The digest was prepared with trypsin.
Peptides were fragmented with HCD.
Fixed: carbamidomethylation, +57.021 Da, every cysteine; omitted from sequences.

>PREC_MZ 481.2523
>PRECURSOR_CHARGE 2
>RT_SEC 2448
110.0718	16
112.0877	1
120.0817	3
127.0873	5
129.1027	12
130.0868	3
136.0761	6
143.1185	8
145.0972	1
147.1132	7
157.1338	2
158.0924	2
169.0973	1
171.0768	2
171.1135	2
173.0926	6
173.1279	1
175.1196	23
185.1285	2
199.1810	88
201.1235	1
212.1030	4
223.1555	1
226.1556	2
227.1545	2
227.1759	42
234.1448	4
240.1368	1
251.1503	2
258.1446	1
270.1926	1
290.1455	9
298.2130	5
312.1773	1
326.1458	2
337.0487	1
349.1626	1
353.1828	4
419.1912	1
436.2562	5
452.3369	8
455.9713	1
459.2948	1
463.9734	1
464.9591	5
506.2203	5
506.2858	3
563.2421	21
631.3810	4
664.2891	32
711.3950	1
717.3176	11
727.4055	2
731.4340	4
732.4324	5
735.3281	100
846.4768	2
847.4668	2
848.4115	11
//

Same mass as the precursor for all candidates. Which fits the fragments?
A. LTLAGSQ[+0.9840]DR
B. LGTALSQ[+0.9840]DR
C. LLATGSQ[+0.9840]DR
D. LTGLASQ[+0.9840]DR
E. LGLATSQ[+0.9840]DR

C = LLATGSQ[+0.9840]DR.

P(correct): 99%
Matched peaks: 112.09 immonium R-NH3, 145.10 internal-AT-CO, 157.13 internal-LA-CO, 158.09 y1-NH3, 173.09 internal-AT, 175.12 y1, 185.13 internal-LA, 199.18 a2, 227.18 b2, 290.15 y2, 298.21 b3, 419.19 y3, 506.22 y4, 563.24 y5, 664.29 y6, 717.32 y7-H2O, 735.33 y7, 848.41 y8